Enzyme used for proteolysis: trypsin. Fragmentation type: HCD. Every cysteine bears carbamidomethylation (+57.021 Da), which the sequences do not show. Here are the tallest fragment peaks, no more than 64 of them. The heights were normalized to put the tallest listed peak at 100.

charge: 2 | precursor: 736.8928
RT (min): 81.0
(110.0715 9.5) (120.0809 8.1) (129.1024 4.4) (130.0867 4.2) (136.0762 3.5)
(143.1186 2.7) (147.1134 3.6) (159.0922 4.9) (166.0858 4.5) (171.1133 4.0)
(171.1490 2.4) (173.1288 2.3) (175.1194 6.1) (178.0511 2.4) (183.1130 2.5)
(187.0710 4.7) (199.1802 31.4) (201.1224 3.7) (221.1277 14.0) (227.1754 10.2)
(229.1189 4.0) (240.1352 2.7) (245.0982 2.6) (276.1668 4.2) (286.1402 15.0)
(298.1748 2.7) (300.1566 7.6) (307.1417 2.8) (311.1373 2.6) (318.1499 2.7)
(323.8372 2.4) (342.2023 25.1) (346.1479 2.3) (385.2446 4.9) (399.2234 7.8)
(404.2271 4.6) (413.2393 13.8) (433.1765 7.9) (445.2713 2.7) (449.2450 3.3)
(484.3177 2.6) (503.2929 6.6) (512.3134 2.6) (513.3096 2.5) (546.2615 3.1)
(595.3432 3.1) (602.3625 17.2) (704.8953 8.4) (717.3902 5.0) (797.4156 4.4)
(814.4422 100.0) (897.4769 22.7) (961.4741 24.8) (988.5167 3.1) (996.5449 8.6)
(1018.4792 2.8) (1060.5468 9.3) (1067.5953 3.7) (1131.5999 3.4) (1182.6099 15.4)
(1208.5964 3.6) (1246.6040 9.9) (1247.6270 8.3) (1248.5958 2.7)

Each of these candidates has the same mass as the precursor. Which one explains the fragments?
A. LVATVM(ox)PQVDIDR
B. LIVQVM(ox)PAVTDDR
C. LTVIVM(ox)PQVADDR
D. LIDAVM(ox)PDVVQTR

Candidate D, LIDAVM(ox)PDVVQTR. Counting the matched b and y ions gives 3 for A, 3 for B, 1 for C and 14 for D.

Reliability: very high, 99%
Assignments:
y1 +R 175.1194
y2 +T 276.1668
y3 +Q 404.2271
y4 +V 503.2929
y5 +V 602.3625
y6 +D 717.3902
y7 +P 814.4422
y8 +M(ox) 961.4741
y9 +V 1060.5468
y11 +DA 1246.6040
b2 +LI 227.1754
b3 +D 342.2023
b4 +A 413.2393
b5 +V 512.3134
y7-NH3 797.4156
y8-CH4SO 897.4769
y9-CH4SO 996.5449
y11-CH4SO 1182.6099
b6-CH4SO 595.3432
a2 199.1802
a4 385.2446
p-CH4SO++ 704.8953
int(AV-CO) 143.1186
int(AV) 171.1133
int(DA) 187.0710
int(ID-CO) 201.1224
int(ID) 229.1189
int(DAV) 286.1402
int(IDA) 300.1566
int(AVM(ox)) 318.1499
int(IDAV) 399.2234
int(DAVM(ox)) 433.1765